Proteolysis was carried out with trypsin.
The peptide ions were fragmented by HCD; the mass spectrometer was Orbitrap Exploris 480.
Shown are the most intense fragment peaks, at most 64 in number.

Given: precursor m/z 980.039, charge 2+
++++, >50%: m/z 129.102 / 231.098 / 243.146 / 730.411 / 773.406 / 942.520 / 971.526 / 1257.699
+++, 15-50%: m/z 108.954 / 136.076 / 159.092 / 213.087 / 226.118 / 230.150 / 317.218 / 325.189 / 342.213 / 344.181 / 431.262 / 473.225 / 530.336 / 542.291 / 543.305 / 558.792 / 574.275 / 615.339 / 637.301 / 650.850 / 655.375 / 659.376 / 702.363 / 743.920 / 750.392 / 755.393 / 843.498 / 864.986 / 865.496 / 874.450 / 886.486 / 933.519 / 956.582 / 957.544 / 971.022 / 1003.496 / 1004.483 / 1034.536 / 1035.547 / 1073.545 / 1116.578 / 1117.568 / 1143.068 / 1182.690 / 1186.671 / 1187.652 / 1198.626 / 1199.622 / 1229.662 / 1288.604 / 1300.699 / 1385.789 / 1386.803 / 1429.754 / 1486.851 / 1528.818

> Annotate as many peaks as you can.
[(213.09, "b2-H2O"), (230.15, "internal TK"), (231.10, "b2"), (243.15, "internal NK"), (317.22, "y3"), (342.21, "internal VNK"), (344.18, "b3"), (431.26, "y4"), (473.23, "b4"), (530.34, "y5"), (558.79, "b10++"), (574.28, "b5"), (615.34, "b11++"), (650.85, "b12++"), (659.38, "y6"), (702.36, "b6"), (730.41, "y7"), (743.92, "y14++"), (755.39, "b7-H2O"), (773.41, "b7"), (843.50, "y8"), (864.99, "y16++"), (874.45, "b8"), (933.52, "b17-H2O++"), (942.52, "b17++"), (956.58, "y9"), (971.02, "prec-H2O++"), (971.53, "prec-NH3++"), (1003.50, "b9"), (1116.58, "b10"), (1186.67, "y11"), (1229.66, "b11"), (1257.70, "y12"), (1300.70, "b12"), (1385.79, "y13"), (1386.80, "y13 isotope"), (1429.75, "b13"), (1486.85, "y14"), (1528.82, "b14")]

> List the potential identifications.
{"TELETKATELIAEVNKLG": "very strong"}

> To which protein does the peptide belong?
Uncharacterized protein (Celly_0510, F0RA16, Cellulophaga lytica), residues 72 to 89.

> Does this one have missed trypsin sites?
Cleavage was missed after K6 and K16, for a total of 2.

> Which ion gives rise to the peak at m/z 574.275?
m/z: 574.275 | Ion: b5 | Description: the first 5 residues (TELET), charge 1+